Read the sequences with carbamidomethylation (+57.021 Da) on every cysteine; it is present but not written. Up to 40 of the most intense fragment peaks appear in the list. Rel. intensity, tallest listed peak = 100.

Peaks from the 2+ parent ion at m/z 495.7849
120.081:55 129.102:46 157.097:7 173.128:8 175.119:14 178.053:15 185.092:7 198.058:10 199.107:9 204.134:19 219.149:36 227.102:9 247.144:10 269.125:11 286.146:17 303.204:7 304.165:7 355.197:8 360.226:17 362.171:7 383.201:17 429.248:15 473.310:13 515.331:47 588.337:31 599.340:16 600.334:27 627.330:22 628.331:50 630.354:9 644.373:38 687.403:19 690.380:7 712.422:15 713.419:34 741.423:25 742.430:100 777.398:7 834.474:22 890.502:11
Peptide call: GVFVDIGVGK
Est. probability: 99%
Runners-up: none in contention
Theoretical neutral mass: 989.5546 Da
Matched intensity: 30%
Measured neutral mass: 989.555 Da
Specificity: one end was not made by the enzyme
Order not fixed by the main ion series: G1-V2, G9-K10
Fragment ions: Imm-F 120.08, a2 129.10, y6 588.34, y8 834.47, y2 204.13, y7 687.40, y4 360.23, y5 473.31, y3 303.20, b3 304.17, b2 157.10, FVD internal 362.17

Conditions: The sample was taken from Mus musculus. Sample details: strain: EGFP-SSC cell line; material: spermatogonial stem cell lysate; treatment: H3K9me2 peptide bait; time: 48 h differentiation co-culture; extract: biotin-streptavidin peptide pull-down, on-bead digest. The peptides result from digestion with trypsin. The spectra were recorded on Orbitrap Fusion Lumos. Multiply charged fragments may be listed at their singly charged m/z, since the data were charge-deconvoluted.